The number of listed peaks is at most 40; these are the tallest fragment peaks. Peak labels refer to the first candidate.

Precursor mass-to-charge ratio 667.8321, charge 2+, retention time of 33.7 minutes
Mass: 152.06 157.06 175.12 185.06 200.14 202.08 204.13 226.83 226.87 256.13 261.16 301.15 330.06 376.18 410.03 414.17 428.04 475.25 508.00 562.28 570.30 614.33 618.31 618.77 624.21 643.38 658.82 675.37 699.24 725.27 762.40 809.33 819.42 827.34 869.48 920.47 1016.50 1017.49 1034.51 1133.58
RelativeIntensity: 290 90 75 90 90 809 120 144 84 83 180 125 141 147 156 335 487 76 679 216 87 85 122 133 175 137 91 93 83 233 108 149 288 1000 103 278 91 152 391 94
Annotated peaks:
y2 +NK 261.16
y3 +D 376.18
y4 +V 475.25
y5 +S 562.28
y6 +L 675.37
y7 +S 762.40
y8 +G 819.42
y9 +T 920.47
y10 +N 1034.51
y11 +V 1133.58
b2 +SN 202.08
b3 +V 301.15
y10-18 1016.50
y10-17 1017.49
b2-17 185.06
parent-18(2+) 658.82
Assignment: SNVNTGSLSVDNK - 99%
Elemental formula: C53H91N17O23 | Theoretical neutral mass: 1333.6474 Da | Precursor mass error: +1.7 ppm | Cleavages seen: 10 of 12 | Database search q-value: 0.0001 | Neutral mass: 1333.650 Da

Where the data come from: The origin of the sample is Escherichia coli. Sample details: material: cells. The digest was prepared with trypsin. Precursors were fragmented using HCD.